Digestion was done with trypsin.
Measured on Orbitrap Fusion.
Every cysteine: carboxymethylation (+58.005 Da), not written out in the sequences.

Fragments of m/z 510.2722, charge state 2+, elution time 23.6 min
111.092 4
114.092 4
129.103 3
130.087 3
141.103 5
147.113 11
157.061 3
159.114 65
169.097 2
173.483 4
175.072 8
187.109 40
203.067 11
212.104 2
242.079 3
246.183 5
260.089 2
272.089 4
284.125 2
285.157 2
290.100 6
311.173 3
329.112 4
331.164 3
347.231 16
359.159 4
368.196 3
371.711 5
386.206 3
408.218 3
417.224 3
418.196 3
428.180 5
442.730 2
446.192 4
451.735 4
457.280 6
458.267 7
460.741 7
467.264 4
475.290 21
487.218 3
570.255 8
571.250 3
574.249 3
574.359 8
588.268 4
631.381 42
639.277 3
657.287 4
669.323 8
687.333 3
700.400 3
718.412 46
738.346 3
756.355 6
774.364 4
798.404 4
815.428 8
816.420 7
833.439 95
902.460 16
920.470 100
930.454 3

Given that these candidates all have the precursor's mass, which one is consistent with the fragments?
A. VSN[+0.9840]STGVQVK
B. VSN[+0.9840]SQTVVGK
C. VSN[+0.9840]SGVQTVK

The answer is C. b and y ion matches: 10 for A, 9 for B and 14 for C.

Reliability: 99%
Peak identities:
- y1-H2O, 129.103
- y1-NH3, 130.087
- y1, 147.113
- a2, 159.114
- b2-H2O, 169.097
- internal SN[+0.9840]-CO, 175.072
- b2, 187.109
- internal SN[+0.9840], 203.067
- internal N[+0.9840]SG-H2O, 242.079
- y2, 246.183
- internal N[+0.9840]SG, 260.089
- internal SN[+0.9840]S-H2O, 272.089
- b3-H2O, 284.125
- internal GVQ, 285.157
- internal SN[+0.9840]S, 290.100
- y3, 347.231
- internal N[+0.9840]SGV, 359.159
- internal GVQT, 386.206
- y8-H2O 2+, 408.218
- y8 2+, 417.224
- a5, 418.196
- b5-H2O, 428.180
- b5, 446.192
- y9-H2O 2+, 451.735
- y4-H2O, 457.280
- y4-NH3, 458.267
- y9 2+, 460.741
- y4, 475.290
- y5, 574.359
- y6, 631.381
- y7-H2O, 700.400
- y7, 718.412
- b8-H2O, 756.355
- b8, 774.364
- y8-H2O, 815.428
- y8-NH3, 816.420
- y8, 833.439
- y9-H2O, 902.460
- y9, 920.470